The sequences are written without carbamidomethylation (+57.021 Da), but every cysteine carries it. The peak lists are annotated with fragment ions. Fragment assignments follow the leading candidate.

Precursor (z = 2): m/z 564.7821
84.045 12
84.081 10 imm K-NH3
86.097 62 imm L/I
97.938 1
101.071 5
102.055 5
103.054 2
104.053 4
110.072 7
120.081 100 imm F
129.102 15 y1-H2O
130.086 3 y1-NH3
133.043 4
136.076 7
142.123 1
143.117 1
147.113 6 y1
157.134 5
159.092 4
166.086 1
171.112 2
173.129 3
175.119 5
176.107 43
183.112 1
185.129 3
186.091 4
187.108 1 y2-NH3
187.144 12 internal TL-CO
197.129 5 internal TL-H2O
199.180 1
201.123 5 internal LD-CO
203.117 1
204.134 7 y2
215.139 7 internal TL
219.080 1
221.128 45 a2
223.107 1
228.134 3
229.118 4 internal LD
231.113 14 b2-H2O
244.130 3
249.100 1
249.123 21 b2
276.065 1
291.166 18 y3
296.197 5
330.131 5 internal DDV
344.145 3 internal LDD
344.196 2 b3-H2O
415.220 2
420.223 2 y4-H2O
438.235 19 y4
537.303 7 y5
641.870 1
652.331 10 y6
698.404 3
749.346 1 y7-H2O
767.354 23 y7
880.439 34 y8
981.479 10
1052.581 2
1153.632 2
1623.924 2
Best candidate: FTLDDVFSGK (confidence 0.99)
Mods: none
Chemical formula: C52H77N11O17
Calculated monoisotopic mass: 1127.5499 Da
Explained intensity: 74%
Bonds covered: 8 of 9
Observed mass: 1127.550 Da

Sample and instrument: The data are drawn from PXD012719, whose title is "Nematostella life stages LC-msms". The analysed material came from Nematostella vectensis. Proteolysis: trypsin. Analysis was carried out on Q Exactive. Where isotope peaks gave a fragment's charge, it was converted to its singly charged m/z.